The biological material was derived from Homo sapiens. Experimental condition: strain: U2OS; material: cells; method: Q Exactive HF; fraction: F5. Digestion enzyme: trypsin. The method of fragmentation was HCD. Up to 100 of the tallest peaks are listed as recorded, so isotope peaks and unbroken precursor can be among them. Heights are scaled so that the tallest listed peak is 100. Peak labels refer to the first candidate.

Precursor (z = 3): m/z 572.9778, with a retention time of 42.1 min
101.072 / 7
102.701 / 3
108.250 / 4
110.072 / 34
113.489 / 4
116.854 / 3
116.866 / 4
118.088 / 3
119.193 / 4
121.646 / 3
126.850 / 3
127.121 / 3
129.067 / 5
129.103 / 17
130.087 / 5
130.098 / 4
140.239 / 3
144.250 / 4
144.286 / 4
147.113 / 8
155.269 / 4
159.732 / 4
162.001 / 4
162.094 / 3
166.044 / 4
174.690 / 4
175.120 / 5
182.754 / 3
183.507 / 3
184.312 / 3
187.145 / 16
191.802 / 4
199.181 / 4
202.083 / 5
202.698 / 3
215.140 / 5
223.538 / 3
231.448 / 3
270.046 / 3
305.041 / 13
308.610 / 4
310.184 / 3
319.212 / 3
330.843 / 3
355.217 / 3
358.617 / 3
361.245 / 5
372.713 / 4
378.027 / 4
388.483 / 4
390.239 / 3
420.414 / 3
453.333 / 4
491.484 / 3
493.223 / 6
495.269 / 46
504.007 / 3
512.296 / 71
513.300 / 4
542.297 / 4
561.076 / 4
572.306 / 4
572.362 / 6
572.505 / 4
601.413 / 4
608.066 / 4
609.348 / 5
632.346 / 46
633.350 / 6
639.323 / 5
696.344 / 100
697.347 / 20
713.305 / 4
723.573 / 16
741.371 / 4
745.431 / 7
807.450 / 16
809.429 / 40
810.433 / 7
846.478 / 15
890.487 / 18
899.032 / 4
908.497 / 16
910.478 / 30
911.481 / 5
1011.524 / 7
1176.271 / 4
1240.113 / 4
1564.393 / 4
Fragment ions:
| m/z | ion |
|---|---|
| 101.07 | a1 |
| 129.10 | y1-H2O |
| 130.09 | y1-NH3 |
| 147.11 | y1 |
| 187.15 | internal TI-CO |
| 215.14 | internal TI |
| 361.25 | y3 |
| 495.27 | b4-NH3 |
| 512.30 | b4 |
| 513.30 | b4 isotope |
| 609.35 | b5 |
| 632.35 | y6-CH4SO |
| 633.35 | y6-CH4SO isotope |
| 639.32 | y5 |
| 696.34 | y6 |
| 697.35 | y6 isotope |
| 745.43 | y7-CH4SO |
| 807.45 | b7 |
| 809.43 | y7 |
| 810.43 | y7 isotope |
| 846.48 | y8-CH4SO |
| 890.49 | b8-H2O |
| 908.50 | b8 |
| 910.48 | y8 |
| 911.48 | y8 isotope |
| 1011.52 | y9 |
Leading candidate: QLRNPPTTIGMM(ox)TLK (possible); or QLRNPPTTIGM(ox)MTLK (unlikely)
Same sequence; the site is what is uncertain.
From protein: Telomeric repeat-binding factor 2 (TERF2, Q15554) | Position in protein: 317-331 | Species: Homo sapiens | Precursor neutral mass: 1715.912 Da